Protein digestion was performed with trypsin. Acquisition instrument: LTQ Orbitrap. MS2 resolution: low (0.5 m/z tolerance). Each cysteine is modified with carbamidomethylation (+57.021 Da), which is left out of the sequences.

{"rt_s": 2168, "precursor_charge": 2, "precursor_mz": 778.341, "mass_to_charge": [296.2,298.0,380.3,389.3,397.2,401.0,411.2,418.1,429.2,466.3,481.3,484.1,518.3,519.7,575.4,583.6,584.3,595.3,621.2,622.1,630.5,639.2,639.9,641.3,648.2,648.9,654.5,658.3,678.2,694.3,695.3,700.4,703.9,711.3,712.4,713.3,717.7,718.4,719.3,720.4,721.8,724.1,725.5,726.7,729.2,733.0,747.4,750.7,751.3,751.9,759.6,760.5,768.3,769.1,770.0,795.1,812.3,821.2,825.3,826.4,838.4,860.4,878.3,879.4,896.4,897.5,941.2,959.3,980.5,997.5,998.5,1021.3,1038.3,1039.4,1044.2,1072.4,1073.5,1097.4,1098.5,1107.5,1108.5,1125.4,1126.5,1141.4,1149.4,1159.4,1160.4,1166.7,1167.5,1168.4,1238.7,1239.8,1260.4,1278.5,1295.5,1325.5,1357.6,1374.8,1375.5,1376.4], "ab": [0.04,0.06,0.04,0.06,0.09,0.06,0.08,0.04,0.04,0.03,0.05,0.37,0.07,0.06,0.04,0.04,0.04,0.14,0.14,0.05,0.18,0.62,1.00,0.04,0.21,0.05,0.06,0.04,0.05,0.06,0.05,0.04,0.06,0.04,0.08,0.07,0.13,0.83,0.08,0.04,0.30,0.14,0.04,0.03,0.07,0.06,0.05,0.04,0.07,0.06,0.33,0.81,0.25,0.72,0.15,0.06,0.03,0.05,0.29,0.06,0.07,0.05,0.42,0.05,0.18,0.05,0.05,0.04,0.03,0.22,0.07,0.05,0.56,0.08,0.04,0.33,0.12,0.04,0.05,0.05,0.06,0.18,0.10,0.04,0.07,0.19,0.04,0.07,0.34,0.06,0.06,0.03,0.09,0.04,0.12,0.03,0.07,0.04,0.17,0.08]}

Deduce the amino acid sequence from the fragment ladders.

The precursor, m/z 778.341 with charge state 2+, has neutral mass 1554.667 Da.

y ladder, read from the C-terminal end, beginning with water plus a proton (19.018):
y? 397.2: +378.2 = residues not identified by this step
y? 484.1: +86.9 = S
y? 621.2: +137.1 = H
y? 718.4: +97.2 = P
y? 878.3: +159.9 = C(+57.02)
y? 1038.3: +160.0 = C(+57.02)
y? 1167.5: +129.2 = E
y? 1295.5: +128.0 = K/Q
Gap between the last y ion and the whole peptide (MH+): 260.2 = a gap, perhaps E + M, or F + L/I, or L/I + M(+15.99), or P + Y

The b series is read from the N-terminus and starts from a proton (1.007):
b? 518.3: +517.3 = residues not identified by this step
b? 678.2: +159.9 = C(+57.02)
b? 1072.4: +394.2 = residues not identified by this step
b? 1159.4: +87.0 = S
b? 1260.4: +101.0 = T
b? 1375.5: +115.1 = D
Gap between the last b ion and the whole peptide (MH+, less water): 162.2 = residues not identified by this step

Sequence with mass gaps: <gap 260.2>(K/Q)ECCPHSTD<gap 162.2>.

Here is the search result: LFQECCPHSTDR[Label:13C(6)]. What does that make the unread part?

260.2 = LF (calculated 260.152)
162.2 = R[Label:13C(6)] (calculated 162.121)
Its calculated mass is 1554.665 Da, and the precursor gives 1554.667.

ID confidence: 99%
Ion assignments: y3 at 397.2, y4 at 484.1, y5 at 621.2, y6 at 718.4, y7 at 878.3, y8 at 1038.3, y9 at 1167.5, y10 at 1295.5, y10^2 at 648.2, y11^2 at 721.8, b4 at 518.3, b5 at 678.2, b8 at 1072.4, b9 at 1159.4, b10 at 1260.4, b11 at 1375.5, y6-18 at 700.4, y7-18 at 860.4, y8-17 at 1021.3, y9-18 at 1149.4, y10-17 at 1278.5, y10-18^2 at 639.2, b6-17 at 821.2, b9-18 at 1141.4, prec-18^2 at 769.1, y5 isotope at 622.1, y6 isotope at 719.3, y7 isotope at 879.4, y8 isotope at 1039.4, b8 isotope at 1073.5, b9 isotope at 1160.4, y9 isotope at 1168.4, b11 isotope at 1376.4